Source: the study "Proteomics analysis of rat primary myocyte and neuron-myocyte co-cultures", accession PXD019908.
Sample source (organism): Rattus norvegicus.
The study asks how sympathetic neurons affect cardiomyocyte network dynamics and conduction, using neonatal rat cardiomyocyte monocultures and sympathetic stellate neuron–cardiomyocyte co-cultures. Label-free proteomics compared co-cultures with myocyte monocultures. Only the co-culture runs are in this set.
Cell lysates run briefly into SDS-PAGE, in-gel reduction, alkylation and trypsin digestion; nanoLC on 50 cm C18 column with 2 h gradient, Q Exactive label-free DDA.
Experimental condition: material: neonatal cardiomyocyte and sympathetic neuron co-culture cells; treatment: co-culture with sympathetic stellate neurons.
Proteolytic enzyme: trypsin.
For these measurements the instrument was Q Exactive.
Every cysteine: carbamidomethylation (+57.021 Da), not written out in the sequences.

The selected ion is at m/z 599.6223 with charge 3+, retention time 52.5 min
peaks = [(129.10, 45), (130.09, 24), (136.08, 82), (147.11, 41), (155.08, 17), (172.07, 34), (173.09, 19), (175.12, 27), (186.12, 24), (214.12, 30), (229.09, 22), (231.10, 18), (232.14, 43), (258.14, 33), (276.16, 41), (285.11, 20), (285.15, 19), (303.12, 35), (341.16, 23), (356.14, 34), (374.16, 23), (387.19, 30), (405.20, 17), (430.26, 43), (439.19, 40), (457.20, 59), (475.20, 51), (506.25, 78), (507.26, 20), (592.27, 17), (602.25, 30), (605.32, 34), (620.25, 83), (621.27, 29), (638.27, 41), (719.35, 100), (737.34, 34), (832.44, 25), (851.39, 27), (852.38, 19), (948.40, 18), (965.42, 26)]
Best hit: [+27.9949]-HHATYVNNLNVTEEK [strong]
Modified residues: formylation on the N-terminus
Formula: C77H117N23O27
Calculated mass: 1795.8489 Da
Explained intensity: 77%
Backbone bonds with an ion: 13 of 14
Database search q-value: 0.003
Annotated peaks:
y1-18: 129.10
y1-17: 130.09
immonium Y: 136.08
y1: 147.11
internal-AT-18: 155.08
internal-AT: 173.09
internal-VN-28: 186.12
internal-VN: 214.12
internal-NN: 229.09
internal-TE: 231.10
y2-18: 258.14
y2: 276.16
b2-18: 285.11
b2: 303.12
b3-18: 356.14
b3: 374.16
y3-18: 387.19
y3: 405.20
b4-18: 457.20
b4: 475.20
y4: 506.25
y5: 605.32
b5-18: 620.25
b5: 638.27
y6: 719.35
b6: 737.34
y7: 832.44
b7: 851.39
b8-17: 948.40
b8: 965.42